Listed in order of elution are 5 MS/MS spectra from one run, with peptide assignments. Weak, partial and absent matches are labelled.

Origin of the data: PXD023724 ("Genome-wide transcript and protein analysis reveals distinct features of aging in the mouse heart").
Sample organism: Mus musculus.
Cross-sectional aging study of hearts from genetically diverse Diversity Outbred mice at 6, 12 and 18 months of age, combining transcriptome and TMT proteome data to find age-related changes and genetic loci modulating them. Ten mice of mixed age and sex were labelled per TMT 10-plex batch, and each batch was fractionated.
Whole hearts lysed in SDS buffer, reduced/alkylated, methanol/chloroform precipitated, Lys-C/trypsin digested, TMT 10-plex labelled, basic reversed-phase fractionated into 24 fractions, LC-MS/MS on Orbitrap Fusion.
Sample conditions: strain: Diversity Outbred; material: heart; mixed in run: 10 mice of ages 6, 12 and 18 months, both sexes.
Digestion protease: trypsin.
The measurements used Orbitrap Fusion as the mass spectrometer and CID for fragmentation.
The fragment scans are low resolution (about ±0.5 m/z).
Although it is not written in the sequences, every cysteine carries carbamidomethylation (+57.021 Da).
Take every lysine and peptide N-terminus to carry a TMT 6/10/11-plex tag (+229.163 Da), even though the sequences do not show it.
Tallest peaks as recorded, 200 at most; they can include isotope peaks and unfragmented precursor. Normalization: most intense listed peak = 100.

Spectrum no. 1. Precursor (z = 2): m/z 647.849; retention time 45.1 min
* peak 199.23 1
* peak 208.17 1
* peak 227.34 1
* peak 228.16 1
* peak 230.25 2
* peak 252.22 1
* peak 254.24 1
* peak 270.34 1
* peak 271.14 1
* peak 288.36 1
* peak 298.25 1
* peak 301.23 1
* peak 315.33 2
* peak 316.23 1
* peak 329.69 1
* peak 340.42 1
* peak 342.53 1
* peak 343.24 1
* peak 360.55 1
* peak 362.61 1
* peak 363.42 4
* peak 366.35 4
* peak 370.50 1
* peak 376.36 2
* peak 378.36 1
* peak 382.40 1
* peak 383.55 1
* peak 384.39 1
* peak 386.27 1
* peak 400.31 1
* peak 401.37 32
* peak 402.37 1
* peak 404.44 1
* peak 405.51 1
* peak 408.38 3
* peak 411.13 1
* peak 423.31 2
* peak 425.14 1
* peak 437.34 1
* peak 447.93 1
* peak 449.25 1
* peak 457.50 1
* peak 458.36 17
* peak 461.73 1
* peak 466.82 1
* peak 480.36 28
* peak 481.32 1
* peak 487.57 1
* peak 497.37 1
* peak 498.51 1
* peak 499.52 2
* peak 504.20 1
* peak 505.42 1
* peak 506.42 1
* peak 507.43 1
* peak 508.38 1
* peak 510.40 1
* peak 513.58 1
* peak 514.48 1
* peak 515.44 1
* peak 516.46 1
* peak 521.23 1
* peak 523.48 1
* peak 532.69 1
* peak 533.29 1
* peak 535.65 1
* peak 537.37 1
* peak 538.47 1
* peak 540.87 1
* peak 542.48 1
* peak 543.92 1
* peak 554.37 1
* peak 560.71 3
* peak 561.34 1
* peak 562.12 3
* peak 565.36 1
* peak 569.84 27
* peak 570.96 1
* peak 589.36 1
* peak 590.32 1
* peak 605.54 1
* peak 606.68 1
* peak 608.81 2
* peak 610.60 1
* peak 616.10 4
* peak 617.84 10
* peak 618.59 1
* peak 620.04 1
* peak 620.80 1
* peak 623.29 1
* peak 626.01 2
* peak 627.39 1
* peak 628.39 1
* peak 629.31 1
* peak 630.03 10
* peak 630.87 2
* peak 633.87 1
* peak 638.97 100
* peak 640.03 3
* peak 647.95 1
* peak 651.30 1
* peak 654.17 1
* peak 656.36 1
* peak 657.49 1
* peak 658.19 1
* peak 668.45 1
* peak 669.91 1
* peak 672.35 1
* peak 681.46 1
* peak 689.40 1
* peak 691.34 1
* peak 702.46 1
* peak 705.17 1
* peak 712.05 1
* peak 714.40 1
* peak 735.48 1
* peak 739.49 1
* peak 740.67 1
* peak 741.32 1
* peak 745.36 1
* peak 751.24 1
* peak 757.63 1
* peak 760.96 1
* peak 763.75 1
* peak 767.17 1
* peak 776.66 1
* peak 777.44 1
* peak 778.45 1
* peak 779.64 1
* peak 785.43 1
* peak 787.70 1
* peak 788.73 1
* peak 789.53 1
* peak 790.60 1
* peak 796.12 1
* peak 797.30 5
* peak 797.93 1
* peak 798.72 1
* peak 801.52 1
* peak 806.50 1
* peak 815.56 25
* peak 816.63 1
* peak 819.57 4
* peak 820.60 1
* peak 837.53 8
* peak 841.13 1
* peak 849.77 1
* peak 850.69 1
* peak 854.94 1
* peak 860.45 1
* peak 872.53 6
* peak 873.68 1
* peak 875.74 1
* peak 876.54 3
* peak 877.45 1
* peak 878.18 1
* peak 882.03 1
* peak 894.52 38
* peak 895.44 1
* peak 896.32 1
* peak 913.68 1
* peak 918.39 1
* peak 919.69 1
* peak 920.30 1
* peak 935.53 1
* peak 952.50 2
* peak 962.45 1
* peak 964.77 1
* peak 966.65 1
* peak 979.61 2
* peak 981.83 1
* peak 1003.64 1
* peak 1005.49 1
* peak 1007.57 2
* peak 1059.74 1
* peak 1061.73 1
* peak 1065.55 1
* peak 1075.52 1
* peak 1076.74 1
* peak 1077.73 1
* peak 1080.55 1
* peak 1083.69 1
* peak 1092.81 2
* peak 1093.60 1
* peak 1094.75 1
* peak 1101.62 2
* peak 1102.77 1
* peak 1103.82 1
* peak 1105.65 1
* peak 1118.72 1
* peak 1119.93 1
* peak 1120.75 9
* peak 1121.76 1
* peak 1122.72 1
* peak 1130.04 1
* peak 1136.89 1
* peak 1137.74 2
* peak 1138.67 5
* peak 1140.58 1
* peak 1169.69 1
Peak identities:
ion	m/z
precursor-H2O++	638.97
b6	894.52
y3	401.37
b2	480.36
y7	815.56
b8	1120.75
b6-H2O	876.54
y7++	408.38
b7	1007.57
a8	1092.81
b6 M+1	895.44
b6-H2O M+1	877.45
y7 M+1	816.63
y3 M+1	402.37
b8 M+1	1121.76
b2 M+1	481.32
Peptide candidates: {"LDGNQDLIR and a sodium ion in place of a proton (+21.982 Da), position not fixed by the fragments": "highly likely"}
Source protein: Isocitrate dehydrogenase [NADP], mitochondrial (Idh2, P54071)

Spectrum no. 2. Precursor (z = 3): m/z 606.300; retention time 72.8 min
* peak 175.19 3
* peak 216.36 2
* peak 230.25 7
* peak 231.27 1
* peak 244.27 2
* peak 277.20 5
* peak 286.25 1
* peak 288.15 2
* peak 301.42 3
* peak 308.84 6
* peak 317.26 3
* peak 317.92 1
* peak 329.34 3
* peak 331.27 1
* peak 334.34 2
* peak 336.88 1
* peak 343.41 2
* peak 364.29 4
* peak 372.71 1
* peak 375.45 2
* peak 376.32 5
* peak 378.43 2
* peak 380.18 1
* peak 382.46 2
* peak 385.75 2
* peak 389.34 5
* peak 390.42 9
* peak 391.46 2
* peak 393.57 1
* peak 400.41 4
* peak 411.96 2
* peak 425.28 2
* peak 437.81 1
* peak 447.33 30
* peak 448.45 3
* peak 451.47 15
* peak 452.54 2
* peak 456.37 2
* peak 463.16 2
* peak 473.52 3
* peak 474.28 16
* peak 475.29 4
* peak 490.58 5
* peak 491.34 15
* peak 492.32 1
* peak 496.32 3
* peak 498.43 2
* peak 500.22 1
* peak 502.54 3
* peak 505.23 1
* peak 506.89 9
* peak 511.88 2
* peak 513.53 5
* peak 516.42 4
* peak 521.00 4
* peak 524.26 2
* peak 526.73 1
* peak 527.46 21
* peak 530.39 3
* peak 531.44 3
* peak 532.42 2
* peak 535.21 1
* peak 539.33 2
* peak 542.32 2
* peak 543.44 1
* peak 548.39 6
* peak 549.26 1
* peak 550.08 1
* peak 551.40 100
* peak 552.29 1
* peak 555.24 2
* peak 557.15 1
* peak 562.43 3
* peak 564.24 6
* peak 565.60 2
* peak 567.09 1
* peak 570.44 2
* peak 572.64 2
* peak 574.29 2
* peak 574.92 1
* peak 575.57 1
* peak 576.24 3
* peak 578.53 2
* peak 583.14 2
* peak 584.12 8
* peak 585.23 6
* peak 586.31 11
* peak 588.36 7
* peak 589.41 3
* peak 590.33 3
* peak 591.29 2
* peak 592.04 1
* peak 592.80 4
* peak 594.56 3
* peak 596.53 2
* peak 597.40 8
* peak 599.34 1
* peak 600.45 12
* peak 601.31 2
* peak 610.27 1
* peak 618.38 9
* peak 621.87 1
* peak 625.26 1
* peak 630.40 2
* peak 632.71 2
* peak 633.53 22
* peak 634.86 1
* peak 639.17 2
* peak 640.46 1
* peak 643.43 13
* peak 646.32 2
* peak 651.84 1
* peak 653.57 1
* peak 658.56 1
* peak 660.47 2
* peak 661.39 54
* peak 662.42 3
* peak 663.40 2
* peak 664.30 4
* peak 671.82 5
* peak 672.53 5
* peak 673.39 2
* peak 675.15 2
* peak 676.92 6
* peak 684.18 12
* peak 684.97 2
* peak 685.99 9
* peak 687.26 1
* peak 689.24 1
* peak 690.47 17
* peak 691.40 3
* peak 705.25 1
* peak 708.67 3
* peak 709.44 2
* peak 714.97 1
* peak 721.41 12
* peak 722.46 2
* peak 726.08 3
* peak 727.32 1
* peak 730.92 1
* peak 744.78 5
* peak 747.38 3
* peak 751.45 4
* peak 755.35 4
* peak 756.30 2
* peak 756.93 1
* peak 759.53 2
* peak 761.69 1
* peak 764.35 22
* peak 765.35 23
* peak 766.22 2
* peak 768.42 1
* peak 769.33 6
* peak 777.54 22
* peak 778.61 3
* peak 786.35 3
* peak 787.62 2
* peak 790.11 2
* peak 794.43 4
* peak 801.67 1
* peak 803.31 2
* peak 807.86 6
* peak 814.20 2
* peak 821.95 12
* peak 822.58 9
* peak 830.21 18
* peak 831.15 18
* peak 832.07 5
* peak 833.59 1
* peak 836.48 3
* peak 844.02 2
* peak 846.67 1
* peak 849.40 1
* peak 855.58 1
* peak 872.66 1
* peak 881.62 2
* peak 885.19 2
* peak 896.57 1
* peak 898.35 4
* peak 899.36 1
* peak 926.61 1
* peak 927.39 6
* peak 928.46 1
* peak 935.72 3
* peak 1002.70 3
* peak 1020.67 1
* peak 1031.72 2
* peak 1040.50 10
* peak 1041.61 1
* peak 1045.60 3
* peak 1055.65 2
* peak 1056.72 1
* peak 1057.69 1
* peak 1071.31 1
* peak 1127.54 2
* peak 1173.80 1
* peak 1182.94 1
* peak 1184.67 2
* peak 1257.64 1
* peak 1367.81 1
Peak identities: no ion series assigned
Peptide candidates: unidentified

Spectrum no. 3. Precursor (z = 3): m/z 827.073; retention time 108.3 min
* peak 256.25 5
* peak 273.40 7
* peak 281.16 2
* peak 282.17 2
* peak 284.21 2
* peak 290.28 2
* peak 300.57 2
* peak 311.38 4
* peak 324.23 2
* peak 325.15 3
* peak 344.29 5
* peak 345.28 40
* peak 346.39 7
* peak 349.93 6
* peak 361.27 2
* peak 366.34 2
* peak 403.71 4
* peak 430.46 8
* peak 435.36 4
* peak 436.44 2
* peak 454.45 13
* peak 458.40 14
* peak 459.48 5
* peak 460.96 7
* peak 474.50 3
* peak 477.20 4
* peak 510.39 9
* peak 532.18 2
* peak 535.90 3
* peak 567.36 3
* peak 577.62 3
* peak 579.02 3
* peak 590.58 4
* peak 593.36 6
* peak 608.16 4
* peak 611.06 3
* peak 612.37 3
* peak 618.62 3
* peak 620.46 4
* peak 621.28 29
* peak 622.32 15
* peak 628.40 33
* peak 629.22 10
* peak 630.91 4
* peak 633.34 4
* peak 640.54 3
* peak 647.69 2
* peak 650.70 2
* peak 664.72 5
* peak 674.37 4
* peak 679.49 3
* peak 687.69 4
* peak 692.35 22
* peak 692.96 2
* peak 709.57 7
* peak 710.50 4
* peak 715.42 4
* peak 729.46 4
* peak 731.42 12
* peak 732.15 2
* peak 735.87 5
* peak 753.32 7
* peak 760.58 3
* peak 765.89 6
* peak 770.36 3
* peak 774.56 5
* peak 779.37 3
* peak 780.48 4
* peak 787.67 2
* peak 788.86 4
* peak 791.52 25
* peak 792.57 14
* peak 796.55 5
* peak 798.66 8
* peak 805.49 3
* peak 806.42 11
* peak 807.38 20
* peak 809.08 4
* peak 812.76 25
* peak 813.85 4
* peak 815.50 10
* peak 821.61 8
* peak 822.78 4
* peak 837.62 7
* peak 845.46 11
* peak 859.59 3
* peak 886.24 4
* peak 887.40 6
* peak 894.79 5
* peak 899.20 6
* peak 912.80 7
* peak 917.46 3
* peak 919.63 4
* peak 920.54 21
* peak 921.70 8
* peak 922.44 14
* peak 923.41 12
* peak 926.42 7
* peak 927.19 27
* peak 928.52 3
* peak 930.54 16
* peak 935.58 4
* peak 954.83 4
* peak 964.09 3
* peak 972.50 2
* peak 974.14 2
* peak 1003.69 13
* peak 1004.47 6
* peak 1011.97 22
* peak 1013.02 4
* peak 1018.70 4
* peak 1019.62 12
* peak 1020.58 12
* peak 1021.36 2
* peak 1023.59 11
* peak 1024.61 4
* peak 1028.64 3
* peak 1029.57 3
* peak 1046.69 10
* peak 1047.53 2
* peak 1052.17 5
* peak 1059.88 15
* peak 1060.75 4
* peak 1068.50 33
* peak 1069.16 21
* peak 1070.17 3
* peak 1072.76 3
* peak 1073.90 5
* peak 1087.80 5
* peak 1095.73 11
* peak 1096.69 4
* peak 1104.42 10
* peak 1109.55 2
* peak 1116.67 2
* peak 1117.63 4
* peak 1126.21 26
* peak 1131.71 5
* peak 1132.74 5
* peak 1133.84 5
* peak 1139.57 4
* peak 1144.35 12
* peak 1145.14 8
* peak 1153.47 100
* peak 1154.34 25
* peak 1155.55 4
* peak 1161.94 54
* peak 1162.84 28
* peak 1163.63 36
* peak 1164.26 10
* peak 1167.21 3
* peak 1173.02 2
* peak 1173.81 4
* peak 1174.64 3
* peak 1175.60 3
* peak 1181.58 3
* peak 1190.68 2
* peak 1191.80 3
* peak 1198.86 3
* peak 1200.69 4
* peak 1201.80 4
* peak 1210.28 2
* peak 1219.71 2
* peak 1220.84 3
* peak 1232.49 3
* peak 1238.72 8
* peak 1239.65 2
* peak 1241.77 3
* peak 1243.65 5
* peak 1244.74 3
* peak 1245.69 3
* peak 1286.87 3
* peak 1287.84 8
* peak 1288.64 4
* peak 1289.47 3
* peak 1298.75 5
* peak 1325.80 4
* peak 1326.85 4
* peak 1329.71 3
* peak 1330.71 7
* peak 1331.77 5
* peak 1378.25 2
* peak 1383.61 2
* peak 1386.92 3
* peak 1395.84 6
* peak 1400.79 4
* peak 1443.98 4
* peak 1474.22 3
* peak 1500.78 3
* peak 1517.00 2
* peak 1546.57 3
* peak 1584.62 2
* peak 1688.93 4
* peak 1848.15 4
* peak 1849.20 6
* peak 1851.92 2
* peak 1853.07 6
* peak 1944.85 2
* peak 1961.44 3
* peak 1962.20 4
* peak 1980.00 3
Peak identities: no ion series assigned
Peptide candidates: no reliable match

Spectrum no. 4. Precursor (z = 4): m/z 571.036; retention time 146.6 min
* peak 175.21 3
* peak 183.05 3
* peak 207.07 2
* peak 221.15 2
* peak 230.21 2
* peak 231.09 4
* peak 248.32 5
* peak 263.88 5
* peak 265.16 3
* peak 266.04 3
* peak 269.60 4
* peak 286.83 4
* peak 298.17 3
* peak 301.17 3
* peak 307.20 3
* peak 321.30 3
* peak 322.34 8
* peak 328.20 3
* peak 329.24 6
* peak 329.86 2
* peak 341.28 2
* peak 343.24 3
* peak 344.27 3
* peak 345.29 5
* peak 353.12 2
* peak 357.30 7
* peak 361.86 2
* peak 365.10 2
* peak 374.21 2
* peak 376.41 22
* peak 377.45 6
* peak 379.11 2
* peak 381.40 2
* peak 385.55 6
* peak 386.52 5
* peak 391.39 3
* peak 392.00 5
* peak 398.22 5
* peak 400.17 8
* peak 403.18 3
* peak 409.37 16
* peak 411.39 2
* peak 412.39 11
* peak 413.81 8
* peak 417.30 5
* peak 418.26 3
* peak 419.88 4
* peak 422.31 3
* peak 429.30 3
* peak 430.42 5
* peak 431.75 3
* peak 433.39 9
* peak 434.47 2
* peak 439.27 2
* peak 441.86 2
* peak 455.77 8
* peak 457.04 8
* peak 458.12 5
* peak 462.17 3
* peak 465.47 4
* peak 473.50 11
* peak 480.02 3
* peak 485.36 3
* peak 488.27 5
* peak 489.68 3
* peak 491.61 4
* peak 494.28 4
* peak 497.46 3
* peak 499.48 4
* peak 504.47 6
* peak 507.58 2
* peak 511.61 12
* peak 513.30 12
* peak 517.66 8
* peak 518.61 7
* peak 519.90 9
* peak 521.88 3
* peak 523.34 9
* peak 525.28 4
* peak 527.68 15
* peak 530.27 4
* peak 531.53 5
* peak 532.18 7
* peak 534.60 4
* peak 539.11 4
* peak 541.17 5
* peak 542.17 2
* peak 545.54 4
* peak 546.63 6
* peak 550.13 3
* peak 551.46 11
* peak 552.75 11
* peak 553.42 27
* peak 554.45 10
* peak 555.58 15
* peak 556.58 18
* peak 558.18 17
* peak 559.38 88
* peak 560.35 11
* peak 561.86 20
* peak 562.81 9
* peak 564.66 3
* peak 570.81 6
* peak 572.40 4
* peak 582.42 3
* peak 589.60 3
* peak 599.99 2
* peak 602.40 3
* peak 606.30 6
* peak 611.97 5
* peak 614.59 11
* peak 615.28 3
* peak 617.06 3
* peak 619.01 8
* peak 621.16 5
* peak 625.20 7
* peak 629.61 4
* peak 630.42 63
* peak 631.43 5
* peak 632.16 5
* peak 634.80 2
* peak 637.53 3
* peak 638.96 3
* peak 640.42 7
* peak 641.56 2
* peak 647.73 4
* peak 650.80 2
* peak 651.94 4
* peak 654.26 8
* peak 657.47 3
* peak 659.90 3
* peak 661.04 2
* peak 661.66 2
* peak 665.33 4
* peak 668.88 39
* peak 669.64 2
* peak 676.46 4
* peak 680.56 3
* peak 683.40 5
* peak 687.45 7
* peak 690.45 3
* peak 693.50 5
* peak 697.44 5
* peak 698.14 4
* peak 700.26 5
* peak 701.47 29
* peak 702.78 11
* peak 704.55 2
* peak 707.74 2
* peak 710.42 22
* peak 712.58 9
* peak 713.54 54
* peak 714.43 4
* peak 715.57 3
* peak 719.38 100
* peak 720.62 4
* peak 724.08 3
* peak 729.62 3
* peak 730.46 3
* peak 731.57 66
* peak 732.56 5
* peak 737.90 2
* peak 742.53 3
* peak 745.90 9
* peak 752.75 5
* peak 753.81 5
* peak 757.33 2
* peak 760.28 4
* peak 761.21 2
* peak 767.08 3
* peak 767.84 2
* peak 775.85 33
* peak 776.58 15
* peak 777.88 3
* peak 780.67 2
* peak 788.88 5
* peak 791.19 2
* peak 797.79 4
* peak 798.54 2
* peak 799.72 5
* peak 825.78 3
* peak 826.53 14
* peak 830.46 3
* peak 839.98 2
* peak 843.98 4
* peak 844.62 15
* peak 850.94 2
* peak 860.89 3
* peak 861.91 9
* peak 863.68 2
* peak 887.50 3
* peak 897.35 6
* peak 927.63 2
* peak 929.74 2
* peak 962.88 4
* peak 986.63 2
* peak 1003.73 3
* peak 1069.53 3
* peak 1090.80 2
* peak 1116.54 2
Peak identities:
ion	m/z
y12++	719.38
b3	559.38
b5	731.57
b4	630.42
b5-H2O	713.54
y11++	668.88
y13++	775.85
y5	701.47
y12-H2O++	710.42
y3	409.37
b6	844.62
y14++ or b6-H2O	826.53
b7++	473.50
b3 M+1	560.35
b2-H2O	412.39
y15++	861.91
y2	322.34
b4 M+1	631.43
b2	430.42
b5 M+1	732.56
b5-H2O M+1	714.43
y1	175.21
b7-H2O	927.63
Peptide candidates: {"VTEATITGLIQGEEYSFR plus a calcium ion in place of two protons (+37.947 Da), site not determined": "highly likely"}
Source protein: Titin (Ttn, A2ASS6)

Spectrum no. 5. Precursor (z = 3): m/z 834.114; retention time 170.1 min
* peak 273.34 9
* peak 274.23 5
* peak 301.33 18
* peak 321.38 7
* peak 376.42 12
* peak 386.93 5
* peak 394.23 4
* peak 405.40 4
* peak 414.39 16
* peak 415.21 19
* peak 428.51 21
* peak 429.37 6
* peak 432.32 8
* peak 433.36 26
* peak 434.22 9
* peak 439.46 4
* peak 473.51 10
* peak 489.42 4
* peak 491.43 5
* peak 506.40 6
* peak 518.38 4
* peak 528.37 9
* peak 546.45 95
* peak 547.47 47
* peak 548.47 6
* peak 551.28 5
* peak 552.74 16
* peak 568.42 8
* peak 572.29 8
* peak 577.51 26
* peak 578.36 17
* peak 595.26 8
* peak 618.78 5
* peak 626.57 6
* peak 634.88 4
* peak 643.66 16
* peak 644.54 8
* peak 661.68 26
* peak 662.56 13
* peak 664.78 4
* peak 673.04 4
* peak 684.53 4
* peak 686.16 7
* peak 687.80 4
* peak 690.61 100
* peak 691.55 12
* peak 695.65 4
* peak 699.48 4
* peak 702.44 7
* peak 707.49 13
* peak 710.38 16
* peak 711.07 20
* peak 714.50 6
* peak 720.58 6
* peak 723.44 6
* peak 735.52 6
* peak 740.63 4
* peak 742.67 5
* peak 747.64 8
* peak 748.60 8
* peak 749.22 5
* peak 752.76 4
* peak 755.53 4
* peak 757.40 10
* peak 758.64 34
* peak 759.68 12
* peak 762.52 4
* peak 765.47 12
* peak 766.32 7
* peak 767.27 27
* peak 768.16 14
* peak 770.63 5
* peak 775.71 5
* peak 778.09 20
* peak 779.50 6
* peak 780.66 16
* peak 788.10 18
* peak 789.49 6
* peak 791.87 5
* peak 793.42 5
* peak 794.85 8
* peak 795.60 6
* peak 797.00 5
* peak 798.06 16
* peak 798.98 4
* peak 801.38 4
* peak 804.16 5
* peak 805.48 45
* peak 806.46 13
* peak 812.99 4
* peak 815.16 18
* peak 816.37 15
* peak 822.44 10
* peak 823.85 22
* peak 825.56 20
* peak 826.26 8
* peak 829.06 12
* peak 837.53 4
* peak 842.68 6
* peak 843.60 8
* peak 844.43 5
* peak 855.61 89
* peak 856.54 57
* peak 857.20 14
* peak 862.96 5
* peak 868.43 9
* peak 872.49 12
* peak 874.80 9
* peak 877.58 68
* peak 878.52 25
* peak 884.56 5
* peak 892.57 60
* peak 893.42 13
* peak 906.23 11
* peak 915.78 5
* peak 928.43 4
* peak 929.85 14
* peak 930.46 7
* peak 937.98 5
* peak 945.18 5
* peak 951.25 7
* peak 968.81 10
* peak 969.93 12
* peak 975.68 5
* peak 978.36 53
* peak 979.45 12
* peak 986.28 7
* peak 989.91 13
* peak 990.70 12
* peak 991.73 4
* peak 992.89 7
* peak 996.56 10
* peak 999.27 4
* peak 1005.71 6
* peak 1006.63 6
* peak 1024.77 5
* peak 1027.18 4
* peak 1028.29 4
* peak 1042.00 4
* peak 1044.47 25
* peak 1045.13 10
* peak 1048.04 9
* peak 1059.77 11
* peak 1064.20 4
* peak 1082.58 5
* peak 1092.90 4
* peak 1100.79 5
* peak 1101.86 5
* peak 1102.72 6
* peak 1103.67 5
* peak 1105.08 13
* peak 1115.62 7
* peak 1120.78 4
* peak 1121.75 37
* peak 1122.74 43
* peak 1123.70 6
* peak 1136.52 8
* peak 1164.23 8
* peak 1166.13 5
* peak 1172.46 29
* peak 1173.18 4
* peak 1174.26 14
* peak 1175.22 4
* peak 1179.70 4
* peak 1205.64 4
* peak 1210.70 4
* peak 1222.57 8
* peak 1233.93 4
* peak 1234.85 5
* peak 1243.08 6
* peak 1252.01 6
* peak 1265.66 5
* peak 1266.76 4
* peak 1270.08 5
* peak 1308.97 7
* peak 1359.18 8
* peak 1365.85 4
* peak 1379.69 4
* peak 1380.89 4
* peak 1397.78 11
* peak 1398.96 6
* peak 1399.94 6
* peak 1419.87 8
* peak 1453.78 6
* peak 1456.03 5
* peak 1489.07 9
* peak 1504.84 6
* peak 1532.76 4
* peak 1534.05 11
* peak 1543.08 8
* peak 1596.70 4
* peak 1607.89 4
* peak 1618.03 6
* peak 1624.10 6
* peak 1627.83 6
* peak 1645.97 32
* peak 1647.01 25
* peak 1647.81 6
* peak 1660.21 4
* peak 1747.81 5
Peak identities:
ion	m/z
b4 or y10++	690.61
y3	546.45
y6	855.61
b6	892.57
y6 M+1	856.54
b15++	978.36
b8	1121.75
y5	758.64
b12	1645.97
b11++	767.27
b3	577.51
y2	433.36
y4	661.68
y16++	1044.47
b12 M+1	1647.01
b12++	823.85
y6++	428.51
b1	301.33
b10++	710.38
b2	414.39
b6 M+1	893.42
y4 M+1	662.56
y1	376.42
y5 M+1	759.68
y14++	906.23
y7	968.81
a1	273.34
y2 M+1	434.22
b10	1419.87
y17++	1100.79
y5-H2O	740.63
Peptide candidates: {"ALYLSDNDFEILPPDIGK with a sodium ion in place of a proton (+21.982 Da) (unlocalised)": "highly likely"}
Source protein: Ras suppressor protein 1 (Rsu1, Q01730)